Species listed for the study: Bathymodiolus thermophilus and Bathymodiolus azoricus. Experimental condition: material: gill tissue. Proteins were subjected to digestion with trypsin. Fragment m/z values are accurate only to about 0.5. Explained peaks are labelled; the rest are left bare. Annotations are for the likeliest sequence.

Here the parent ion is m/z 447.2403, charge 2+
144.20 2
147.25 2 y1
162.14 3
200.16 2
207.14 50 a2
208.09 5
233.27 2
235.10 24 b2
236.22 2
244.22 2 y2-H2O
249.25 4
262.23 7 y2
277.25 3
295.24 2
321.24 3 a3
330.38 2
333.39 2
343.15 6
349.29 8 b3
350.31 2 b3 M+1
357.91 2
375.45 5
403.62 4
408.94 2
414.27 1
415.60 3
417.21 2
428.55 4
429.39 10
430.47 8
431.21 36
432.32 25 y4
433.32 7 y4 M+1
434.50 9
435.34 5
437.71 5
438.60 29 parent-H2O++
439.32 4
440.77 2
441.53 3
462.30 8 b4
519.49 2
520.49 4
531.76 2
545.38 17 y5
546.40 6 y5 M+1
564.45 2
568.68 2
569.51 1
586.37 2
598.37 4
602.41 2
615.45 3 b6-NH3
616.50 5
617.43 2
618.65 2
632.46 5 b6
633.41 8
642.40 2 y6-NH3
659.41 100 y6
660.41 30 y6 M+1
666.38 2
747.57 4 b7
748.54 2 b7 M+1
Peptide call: SFNIGIDK 99%
Mods: none
Precursor error: +0.7 ppm
Intensity explained: 65%
Neutral mass: 892.466 Da
Order not shown by the fragments: S1-F2, G5-I6